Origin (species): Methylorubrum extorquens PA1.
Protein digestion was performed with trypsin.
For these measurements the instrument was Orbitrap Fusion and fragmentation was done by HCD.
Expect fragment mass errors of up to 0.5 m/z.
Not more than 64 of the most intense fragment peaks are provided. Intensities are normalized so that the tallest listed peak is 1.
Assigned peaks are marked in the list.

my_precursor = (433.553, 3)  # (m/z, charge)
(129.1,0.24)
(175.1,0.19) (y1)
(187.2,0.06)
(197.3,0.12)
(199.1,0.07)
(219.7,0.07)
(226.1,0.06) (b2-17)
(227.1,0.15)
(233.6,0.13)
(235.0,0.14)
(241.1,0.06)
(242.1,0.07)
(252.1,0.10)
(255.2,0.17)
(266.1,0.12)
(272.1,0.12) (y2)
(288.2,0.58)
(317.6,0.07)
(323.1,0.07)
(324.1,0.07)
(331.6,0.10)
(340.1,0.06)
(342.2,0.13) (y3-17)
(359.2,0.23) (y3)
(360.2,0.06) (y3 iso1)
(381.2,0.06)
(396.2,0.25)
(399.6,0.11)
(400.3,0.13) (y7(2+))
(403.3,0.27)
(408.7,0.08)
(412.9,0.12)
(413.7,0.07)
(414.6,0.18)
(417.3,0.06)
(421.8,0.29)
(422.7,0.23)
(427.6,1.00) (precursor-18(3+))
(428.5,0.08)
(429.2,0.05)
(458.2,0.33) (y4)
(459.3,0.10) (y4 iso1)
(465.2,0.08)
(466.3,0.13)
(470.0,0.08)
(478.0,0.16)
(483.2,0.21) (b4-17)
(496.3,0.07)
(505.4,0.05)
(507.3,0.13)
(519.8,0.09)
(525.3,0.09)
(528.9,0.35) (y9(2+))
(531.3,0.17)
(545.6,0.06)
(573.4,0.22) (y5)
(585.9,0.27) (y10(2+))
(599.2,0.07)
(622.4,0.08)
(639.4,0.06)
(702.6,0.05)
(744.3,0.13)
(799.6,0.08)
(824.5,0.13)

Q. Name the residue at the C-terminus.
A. Residue: arginine (R).

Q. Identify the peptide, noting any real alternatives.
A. QNTRPEDVSPR
Confidence in the match: 0.99